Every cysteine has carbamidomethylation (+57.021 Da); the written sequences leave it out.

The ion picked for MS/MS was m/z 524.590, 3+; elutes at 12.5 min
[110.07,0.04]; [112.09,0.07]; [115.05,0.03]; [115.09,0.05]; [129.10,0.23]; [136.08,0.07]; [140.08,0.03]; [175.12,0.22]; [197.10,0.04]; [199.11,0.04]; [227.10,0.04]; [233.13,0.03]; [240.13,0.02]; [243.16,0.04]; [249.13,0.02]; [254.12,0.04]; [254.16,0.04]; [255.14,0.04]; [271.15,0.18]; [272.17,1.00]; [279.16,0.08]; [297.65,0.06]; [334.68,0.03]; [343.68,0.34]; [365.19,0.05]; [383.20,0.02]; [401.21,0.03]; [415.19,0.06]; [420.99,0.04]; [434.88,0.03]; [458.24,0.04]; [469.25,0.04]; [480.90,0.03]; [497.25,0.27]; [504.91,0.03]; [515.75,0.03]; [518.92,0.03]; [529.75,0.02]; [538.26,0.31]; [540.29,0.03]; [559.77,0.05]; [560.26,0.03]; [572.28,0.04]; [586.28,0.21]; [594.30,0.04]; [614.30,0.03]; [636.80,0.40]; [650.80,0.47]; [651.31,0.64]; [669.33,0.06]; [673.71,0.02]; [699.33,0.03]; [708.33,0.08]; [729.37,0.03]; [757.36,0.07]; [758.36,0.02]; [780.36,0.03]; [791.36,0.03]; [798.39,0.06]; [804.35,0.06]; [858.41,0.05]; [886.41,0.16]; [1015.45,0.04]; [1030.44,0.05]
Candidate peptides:
* GGRPEPYEEREPR [99%]
Mods: none
Chemical formula: C66H102N22O23
Calculated mass: 1570.7488 Da
Intensity explained: 76%
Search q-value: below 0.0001
Organism: Frankia alni
Explained peaks:
[110.07,0.04] <unassigned>; [112.09,0.07] <imm(R-NH3)>; [115.05,0.03] <b2>; [115.09,0.05] <unassigned>; [129.10,0.23] <unassigned>; [136.08,0.07] <imm(Y)>; [140.08,0.03] <unassigned>; [175.12,0.22] <y1>; [197.10,0.04] <unassigned>; [199.11,0.04] <PE-CO internal>; [227.10,0.04] <PE internal>; [233.13,0.03] <unassigned>; [240.13,0.02] <unassigned>; [243.16,0.04] <a3>; [249.13,0.02] <b5++>; [254.12,0.04] <b3-NH3>; [254.16,0.04] <y2-H2O>; [255.14,0.04] <y2-NH3>; [271.15,0.18] <b3>; [272.17,1.00] <y2>; [279.16,0.08] <y4++>; [297.65,0.06] <b6++>; [334.68,0.03] <y5-H2O++>; [343.68,0.34] <y5++>; [365.19,0.05] <unassigned>; [383.20,0.02] <y3-H2O>; [401.21,0.03] <y3>; [415.19,0.06] <EER internal>; [420.99,0.04] <unassigned>; [434.88,0.03] <unassigned>; [458.24,0.04] <unassigned>; [469.25,0.04] <a5>; [480.90,0.03] <unassigned>; [497.25,0.27] <b5>; [504.91,0.03] <unassigned>; [515.75,0.03] <unassigned>; [518.92,0.03] <precursor-NH3+++>; [529.75,0.02] <y8-NH3++>; [538.26,0.31] <y8++>; [540.29,0.03] <y4-NH3>; [559.77,0.05] <unassigned>; [560.26,0.03] <unassigned>; [572.28,0.04] <unassigned>; [586.28,0.21] <b10++>; [594.30,0.04] <b6>; [614.30,0.03] <unassigned>; [636.80,0.40] <unassigned>; [650.80,0.47] <b11++>; [651.31,0.64] <y10++>; [669.33,0.06] <y5-NH3>; [673.71,0.02] <unassigned>; [699.33,0.03] <b12++>; [708.33,0.08] <unassigned>; [729.37,0.03] <a7>; [757.36,0.07] <b7>; [758.36,0.02] <unassigned>; [780.36,0.03] <unassigned>; [791.36,0.03] <unassigned>; [798.39,0.06] <unassigned>; [804.35,0.06] <PYEERE internal>; [858.41,0.05] <a8>; [886.41,0.16] <b8>; [1015.45,0.04] <b9>; [1030.44,0.05] <unassigned>

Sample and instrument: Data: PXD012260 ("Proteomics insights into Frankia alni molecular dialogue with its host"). Sample: Frankia alni ACN14a. Recorded for this sample: strain: ACN14a. Enzymatic digestion was performed using trypsin. Analysis was carried out on Q Exactive.